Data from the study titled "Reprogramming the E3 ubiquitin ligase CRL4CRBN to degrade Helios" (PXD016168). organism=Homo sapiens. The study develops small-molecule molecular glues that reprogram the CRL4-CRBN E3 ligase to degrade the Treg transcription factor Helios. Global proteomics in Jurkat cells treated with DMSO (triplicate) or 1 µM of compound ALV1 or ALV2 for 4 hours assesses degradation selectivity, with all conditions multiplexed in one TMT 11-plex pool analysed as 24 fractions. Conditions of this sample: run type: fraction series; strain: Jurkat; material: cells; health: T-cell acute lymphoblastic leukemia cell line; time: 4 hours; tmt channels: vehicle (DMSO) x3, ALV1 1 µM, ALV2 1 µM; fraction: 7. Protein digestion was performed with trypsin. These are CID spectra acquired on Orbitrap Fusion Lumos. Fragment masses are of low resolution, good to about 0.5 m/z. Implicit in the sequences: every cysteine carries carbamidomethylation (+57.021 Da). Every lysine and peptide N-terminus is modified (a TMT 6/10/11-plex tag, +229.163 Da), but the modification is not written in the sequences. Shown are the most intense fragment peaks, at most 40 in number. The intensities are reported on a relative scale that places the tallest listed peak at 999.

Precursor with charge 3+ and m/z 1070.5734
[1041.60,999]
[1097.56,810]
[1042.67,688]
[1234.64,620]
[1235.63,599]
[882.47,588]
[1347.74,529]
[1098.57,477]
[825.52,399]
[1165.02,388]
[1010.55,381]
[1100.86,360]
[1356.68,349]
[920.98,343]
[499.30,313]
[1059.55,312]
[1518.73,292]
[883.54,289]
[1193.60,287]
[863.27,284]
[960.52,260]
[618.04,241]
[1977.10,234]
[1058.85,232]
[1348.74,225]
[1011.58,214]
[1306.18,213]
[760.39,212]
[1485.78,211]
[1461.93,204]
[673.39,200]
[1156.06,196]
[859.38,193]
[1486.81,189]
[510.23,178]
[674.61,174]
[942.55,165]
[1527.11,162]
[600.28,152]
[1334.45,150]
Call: VSGEASVTVPTIDTYLLHSQGPQTPNIR, very high
Modified residues: only the fixed ones
Theoretical neutral mass: 3208.6931 Da
Matched intensity: 89%
Bonds covered: 16 of 27
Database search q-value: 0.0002
Organism: Homo sapiens
Residues the ladder does not order: V1-A5, P10-D13, T14-L16, P22-Q23, P25-N26
Labelled peaks: [(499.30, "y4"), (600.28, "y5"), (618.04, "y11(2+)"), (673.39, "b5"), (760.39, "b6"), (825.52, "y7"), (859.38, "b7"), (863.27, "y15(2+)"), (882.47, "y8"), (883.54, "y8 M+1"), (942.55, "b8-H2O"), (960.52, "b8"), (1010.55, "y9"), (1011.58, "y9 M+1"), (1041.60, "b9-H2O"), (1042.67, "b9-H2O M+1"), (1059.55, "b9"), (1097.56, "y10"), (1098.57, "y10 M+1"), (1100.86, "b19(2+)"), (1156.06, "b20-NH3(2+) or b20-H2O(2+)"), (1165.02, "b20(2+)"), (1193.60, "b21(2+)"), (1234.64, "y11"), (1235.63, "y11 M+1"), (1306.18, "b23(2+)"), (1347.74, "y12"), (1348.74, "y12 M+1"), (1356.68, "b24(2+)"), (1461.93, "b26(2+)"), (1485.78, "b13"), (1486.81, "b13 M+1"), (1518.73, "b27(2+)")]